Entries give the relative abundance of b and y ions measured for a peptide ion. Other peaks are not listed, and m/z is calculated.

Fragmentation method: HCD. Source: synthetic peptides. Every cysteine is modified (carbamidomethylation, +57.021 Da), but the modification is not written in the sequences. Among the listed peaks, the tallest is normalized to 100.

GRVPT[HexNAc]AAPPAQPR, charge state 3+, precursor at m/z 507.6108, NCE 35
175.119; 16 [y1]
214.130; 43 [b2]
272.172; 18 [y2]
284.664; 20 [y5^2+]
313.198; 23 [b3]
333.190; 40 [y6^2+]
400.230; 8 [y3]
471.267; 15 [y4]
568.320; 58 [y5]
665.373; 100 [y6]
736.410; 20 [y7]
807.447; 17 [y8]

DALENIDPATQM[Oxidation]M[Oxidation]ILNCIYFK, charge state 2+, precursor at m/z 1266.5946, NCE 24
147.113; 6 [y1]
294.181; 25 [y2]
300.155; 16 [b3]
429.198; 22 [b4]
457.245; 49 [y3]
543.241; 41 [b5]
570.329; 14 [y4]
656.325; 80 [b6]
730.359; 17 [y5]
771.352; 60 [b7]
844.402; 36 [y6]
881.422; 100 [y14^2+]
938.936; 30 [y15^2+]
939.442; 27 [b9]
957.486; 27 [y7]
995.478; 13 [y16^2+]
1040.490; 12 [b10]
1052.499; 29 [y17^2+]
1070.570; 10 [y8]
1117.021; 19 [y18^2+]
1168.548; 8 [b11]
1173.562; 16 [y19^2+]
1217.606; 14 [y9]
1315.583; 3 [b12]
1364.641; 24 [y10]
1492.700; 21 [y11]
1575.703; 7 [b14]
1593.747; 27 [y12]
1664.784; 3 [y13]
1688.787; 9 [b15]
1761.837; 94 [y14]
1876.864; 54 [y15]
1989.948; 3 [y16]

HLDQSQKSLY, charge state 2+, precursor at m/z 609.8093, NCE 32
182.081; 22 [y1]
251.150; 100 [b2]
291.138; 3 [b5^2+]
295.165; 18 [y2]
366.177; 25 [b3]
382.197; 2 [y3]
419.214; 6 [b7^2+]
462.730; 77 [b8^2+]
494.236; 27 [b4]
519.272; 30 [b9^2+]
541.280; 2 [y9^2+]
581.268; 24 [b5]
709.326; 51 [b6]
725.383; 5 [y6]
837.421; 23 [b7]
853.441; 3 [y7]
924.453; 5 [b8]
968.468; 12 [y8]
1037.537; 1 [b9]
1081.552; 5 [y9]

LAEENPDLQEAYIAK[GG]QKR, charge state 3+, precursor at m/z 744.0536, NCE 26
175.119; 2 [y1]
185.128; 14 [b2]
314.171; 8 [b3]
443.214; 4 [b4]
557.257; 6 [b5]
610.841; 2 [y9^2+]
673.410; 2 [y4]
674.870; 7 [y10^2+]
731.412; 7 [y11^2+]
788.926; 8 [y12^2+]
837.452; 100 [y13^2+]
857.532; 2 [y6]
894.474; 34 [y14^2+]
900.444; 2 [b15^2+]
958.995; 27 [y15^2+]
1023.516; 29 [y16^2+]
1059.035; 15 [y17^2+]
1091.632; 4 [y8]

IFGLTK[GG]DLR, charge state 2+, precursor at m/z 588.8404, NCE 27
175.119; 4 [y1]
261.160; 23 [b2]
288.203; 25 [y2]
318.181; 21 [b3]
373.711; 3 [y5^2+]
403.230; 3 [y3]
430.253; 4 [y6^2+]
431.265; 3 [b4]
458.764; 15 [y7^2+]
532.298; 48 [y8^2+]
645.368; 11 [y4]
746.416; 36 [y5]
774.451; 2 [b6]
859.500; 9 [y6]
889.478; 9 [b7]
916.521; 100 [y7]
1002.562; 1 [b8]
1063.589; 18 [y8]

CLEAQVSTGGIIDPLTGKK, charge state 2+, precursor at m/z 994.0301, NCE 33
274.122; 30 [b2]
332.229; 8 [y3]
403.165; 42 [b3]
433.277; 11 [y4]
474.202; 19 [b4]
602.260; 21 [b5]
643.414; 100 [y6]
701.329; 14 [b6]
758.441; 12 [y7]
871.525; 11 [y8]
984.609; 2 [y9]
1041.630; 9 [y10]
1098.652; 19 [y11]
1199.699; 15 [y12]
1286.731; 43 [y13]
1385.800; 16 [y14]
1513.858; 3 [y15]

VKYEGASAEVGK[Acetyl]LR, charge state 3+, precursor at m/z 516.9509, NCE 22
175.119; 4 [y1]
228.171; 3 [b2]
258.169; 7 [y4^2+]
288.203; 8 [y2]
307.703; 25 [y5^2+]
368.187; 2 [b7^2+]
372.224; 4 [y6^2+]
403.706; 4 [b8^2+]
407.743; 3 [y7^2+]
451.259; 2 [y8^2+]
458.309; 9 [y3]
468.227; 30 [b9^2+]
515.330; 100 [y4]
517.761; 10 [b10^2+]
520.277; 2 [b4]
546.272; 1 [b11^2+]
614.398; 42 [y5]
648.335; 7 [b6]
661.341; 3 [y12^2+]
735.367; 9 [b7]
743.441; 16 [y6]
806.404; 14 [b8]
901.510; 1 [y8]
935.447; 53 [b9]
1034.515; 3 [b10]